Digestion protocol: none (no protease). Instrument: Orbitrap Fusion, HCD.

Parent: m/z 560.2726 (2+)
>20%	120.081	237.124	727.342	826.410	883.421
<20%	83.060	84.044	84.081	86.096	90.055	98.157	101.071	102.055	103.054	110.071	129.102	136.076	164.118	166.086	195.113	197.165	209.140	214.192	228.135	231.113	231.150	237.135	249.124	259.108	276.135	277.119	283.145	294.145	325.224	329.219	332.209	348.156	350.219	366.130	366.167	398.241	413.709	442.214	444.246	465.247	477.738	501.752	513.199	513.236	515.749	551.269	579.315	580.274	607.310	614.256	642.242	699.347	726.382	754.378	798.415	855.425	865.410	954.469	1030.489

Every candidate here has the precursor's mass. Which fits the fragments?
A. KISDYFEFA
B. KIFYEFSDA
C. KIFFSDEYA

Answer A: KISDYFEFA. Looking at matched b and y ions, we get 12 for A, 3 for B and 3 for C.

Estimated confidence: very strong, 99%
Explained peaks:
90.055 y1
237.124 y2
366.167 y3
513.236 y4
329.219 b3
444.246 b4
607.310 b5
754.378 b6
883.421 b7
442.214 b7++
1030.489 b8
515.749 b8++
348.156 y3-H2O
865.410 b7-H2O
214.192 a2
579.315 a5
726.382 a6
855.425 a7
551.269 prec-H2O++
249.124 internal-FE-CO
259.108 internal-FE-H2O
277.119 internal-FE
366.130 internal-SDY
513.199 internal-SDYF
84.044 immonium E-H2O
84.081 immonium K-NH3
86.096 immonium L/I
102.055 immonium E
120.081 immonium F
136.076 immonium Y